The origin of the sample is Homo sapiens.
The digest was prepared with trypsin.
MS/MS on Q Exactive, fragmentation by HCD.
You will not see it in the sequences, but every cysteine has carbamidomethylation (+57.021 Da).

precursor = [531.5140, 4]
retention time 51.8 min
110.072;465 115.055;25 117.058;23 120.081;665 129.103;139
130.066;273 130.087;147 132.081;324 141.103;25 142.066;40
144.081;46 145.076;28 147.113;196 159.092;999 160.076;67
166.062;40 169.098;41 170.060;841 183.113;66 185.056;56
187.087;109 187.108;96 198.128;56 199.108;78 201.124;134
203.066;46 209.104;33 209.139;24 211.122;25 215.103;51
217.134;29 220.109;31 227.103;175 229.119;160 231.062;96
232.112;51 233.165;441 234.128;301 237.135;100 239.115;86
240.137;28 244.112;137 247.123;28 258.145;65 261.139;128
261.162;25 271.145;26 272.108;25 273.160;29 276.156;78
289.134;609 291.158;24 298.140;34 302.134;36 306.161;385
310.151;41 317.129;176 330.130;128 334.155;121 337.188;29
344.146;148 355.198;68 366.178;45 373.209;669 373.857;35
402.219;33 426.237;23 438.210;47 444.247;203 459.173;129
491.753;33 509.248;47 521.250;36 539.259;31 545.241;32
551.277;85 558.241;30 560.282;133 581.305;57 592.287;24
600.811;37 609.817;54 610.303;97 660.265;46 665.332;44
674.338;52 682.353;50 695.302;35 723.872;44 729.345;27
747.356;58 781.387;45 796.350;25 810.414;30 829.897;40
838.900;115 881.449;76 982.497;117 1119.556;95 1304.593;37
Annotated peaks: {"147.113": "y1 +K", "276.156": "y2 +E", "373.209": "y3 +P", "187.108": "y3++", "444.247": "y4 +A", "581.305": "y5 +H", "291.158": "y5++", "682.353": "y6 +T", "810.414": "y7 +Q", "881.449": "y8 +A", "982.497": "y9 +T", "491.753": "y9++", "1119.556": "y10 +H", "560.282": "y10++", "373.857": "y10+++", "609.817": "y11++ +V", "674.338": "y12++ +E", "723.872": "y13++ +V", "781.387": "y14++ +D", "838.900": "y15++ +D", "334.155": "b2 +WF", "129.103": "y1-H2O", "130.087": "y1-NH3", "258.145": "y2-H2O", "355.198": "y3-H2O", "426.237": "y4-H2O", "665.332": "y6-NH3", "551.277": "y10-H2O++", "600.811": "y11-H2O++", "829.897": "y15-H2O++", "306.161": "a2", "141.103": "AP-CO internal", "169.098": "AP internal", "199.108": "PE-CO internal", "201.124": "ID-CO internal", "203.066": "DD-CO internal", "209.104": "HA internal", "209.139": "VH-CO internal", "215.103": "DV internal", "227.103": "PE internal", "229.119": "ID internal", "231.062": "DD internal", "233.165": "FI-CO internal", "237.135": "VH internal", "239.115": "HT internal", "261.162": "FI internal", "298.140": "APE internal", "310.151": "HTA internal", "330.130": "DDV internal", "344.146": "IDD internal", "366.178": "EVH internal", "438.210": "HTAQ internal", "459.173": "DDVE internal", "110.072": "imm. H", "120.081": "imm. F", "159.092": "imm. W"}
Best candidate: WFIDDVEVHTAQTHAPEK (confidence 0.99)
Modified residues: none | Chemical formula: C96H139N25O30 | Mass error: +7.0 ppm | Explained intensity: 64% | Backbone bonds with an ion: 16 of 17 | Measured neutral mass: 2122.027 Da | Cleavage: one end was not made by the enzyme